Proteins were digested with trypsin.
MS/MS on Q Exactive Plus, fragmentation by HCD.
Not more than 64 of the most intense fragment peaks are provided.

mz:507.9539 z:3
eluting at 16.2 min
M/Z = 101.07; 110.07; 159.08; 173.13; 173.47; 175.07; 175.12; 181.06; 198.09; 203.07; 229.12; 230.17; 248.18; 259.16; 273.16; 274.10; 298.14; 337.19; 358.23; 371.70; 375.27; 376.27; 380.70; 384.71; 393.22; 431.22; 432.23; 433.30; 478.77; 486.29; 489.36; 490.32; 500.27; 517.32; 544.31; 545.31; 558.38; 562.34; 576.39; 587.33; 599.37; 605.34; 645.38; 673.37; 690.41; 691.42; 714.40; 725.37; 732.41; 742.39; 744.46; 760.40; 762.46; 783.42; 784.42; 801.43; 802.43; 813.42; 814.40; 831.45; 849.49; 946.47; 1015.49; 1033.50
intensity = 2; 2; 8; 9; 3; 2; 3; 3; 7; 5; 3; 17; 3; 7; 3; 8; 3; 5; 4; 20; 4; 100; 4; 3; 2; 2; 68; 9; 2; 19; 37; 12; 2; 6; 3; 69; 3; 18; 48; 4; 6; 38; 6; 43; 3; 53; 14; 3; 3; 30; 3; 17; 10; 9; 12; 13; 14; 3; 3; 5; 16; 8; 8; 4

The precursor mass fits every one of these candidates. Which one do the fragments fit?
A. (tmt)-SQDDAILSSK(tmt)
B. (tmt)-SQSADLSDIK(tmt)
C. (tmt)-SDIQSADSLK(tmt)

Candidate C. Matched ions (b and y): 1 for A, 5 for B and 12 for C.

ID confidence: confident, 99%
Peak labels: 101.07 -> immonium Q | 159.08 -> SA internal | 175.07 -> DS-CO internal | 203.07 -> DS internal | 229.12 -> DI internal | 230.17 -> tag ion | 274.10 -> SAD internal | 376.27 -> y1+ | 432.23 -> b2+ | 489.36 -> y2+ | 517.32 -> a3+ | 545.31 -> b3+ | 558.38 -> y3-H2O+ | 576.39 -> y3+ | 645.38 -> a4+ | 673.37 -> b4+ | 691.42 -> y4+ | 732.41 -> a5+ | 742.39 -> b5-H2O+ | 760.40 -> b5+ | 762.46 -> y5+ | 813.42 -> b6-H2O+ | 814.40 -> b6-NH3+ | 849.49 -> y6+ | 946.47 -> b7+ | 1015.49 -> b8-H2O+ | 1033.50 -> b8+